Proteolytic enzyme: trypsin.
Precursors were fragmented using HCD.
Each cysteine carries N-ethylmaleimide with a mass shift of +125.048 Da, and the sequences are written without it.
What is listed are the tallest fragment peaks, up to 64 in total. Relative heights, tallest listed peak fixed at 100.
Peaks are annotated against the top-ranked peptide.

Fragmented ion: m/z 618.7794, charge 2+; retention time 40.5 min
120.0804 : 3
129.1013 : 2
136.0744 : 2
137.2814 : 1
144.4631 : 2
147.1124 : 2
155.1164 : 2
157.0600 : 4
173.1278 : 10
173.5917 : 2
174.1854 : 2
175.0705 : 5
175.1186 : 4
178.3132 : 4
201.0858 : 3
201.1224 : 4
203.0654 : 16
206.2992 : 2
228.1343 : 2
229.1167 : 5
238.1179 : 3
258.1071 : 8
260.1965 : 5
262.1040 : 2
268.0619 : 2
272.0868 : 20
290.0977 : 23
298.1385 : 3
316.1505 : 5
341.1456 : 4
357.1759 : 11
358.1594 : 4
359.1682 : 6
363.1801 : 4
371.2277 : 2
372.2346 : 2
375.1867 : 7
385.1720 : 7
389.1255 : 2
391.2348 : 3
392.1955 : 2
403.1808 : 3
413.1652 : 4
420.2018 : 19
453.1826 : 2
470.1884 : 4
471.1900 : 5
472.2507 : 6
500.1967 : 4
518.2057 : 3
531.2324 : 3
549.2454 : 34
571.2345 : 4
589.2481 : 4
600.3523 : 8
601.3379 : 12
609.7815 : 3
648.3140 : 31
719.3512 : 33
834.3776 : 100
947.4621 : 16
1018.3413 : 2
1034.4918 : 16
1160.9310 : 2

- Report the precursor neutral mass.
  In daltons, 1235.544, from (m/z − 1.00728) × 2.

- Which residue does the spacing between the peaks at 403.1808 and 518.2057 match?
  The gap equals 115.0249 and corresponds to aspartate (D), which has a residue mass of 115.0269.

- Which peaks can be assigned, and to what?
  y8 = 834.3776, y5 = 549.2454, y7 = 719.3512, y6 = 648.3140, b3 = 290.0977, b3-H2O = 272.0868, y4 = 420.2018, y10 = 1034.4918, y9 = 947.4621, b2 = 203.0654, internal AVEG = 357.1759, internal SI-CO = 173.1278, b4-H2O = 385.1720, a4 = 375.1867, internal ID = 229.1167, a2 = 175.0705, y6-NH3++ = 316.1505, y1 = 175.1186, internal SI = 201.1224, b5-H2O = 500.1967, y3 = 363.1801, b6 = 589.2481, b6-H2O = 571.2345, b4 = 403.1808, b5 = 518.2057, y5-H2O = 531.2324, parent-H2O++ = 609.7815, a3 = 262.1040

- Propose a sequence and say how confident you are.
  1) SDSIDAVEGGMR (99%)

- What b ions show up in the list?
  b2, b3, b4, b5 and b6.

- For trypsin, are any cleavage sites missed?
  Missed cleavages: none.

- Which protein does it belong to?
  Importin 9 (Rt10032_c02g1052, A0A511KAL3, Rhodotorula toruloides), residues 139 to 150 (not unique: other genes encoding it, 1).